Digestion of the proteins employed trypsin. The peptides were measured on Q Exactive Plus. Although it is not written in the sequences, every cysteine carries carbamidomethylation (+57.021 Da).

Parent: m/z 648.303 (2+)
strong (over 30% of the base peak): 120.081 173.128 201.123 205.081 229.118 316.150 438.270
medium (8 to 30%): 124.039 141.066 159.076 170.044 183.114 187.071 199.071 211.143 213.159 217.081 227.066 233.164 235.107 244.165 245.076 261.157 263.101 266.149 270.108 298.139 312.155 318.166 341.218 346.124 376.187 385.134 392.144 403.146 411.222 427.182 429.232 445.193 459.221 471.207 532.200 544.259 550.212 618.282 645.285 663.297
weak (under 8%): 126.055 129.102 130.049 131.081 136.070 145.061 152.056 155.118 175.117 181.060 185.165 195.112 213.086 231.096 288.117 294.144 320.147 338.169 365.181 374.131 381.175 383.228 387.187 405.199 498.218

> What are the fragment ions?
[(205.081, "y2 +DA"), (318.166, "y3 +L"), (405.199, "y4 +S"), (159.076, "b2 +GT"), (288.117, "b3 +E"), (403.146, "b4 +D"), (550.212, "b5 +F"), (663.297, "b6 +I"), (187.071, "y2-H2O"), (387.187, "y4-H2O"), (141.066, "b2-H2O"), (270.108, "b3-H2O"), (385.134, "b4-H2O"), (532.200, "b5-H2O"), (645.285, "b6-H2O"), (131.081, "a2"), (298.139, "int VES-H2O"), (316.150, "int VES"), (346.124, "int TED"), (374.131, "int EDF-H2O"), (376.187, "int DFI"), (392.144, "int EDF"), (429.232, "int IVES"), (445.193, "int ESLD"), (120.081, "imm. F")]

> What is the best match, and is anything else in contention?
GTEDFIVESLDA
Assignment confidence: very high, 99%
Competing matches: none in contention

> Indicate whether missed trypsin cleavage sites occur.
There are none.

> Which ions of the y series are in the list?
y2, y3 and y4.

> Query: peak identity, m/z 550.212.
m/z 550.212 = b5; the first 5 residues (GTEDF), charge 1+.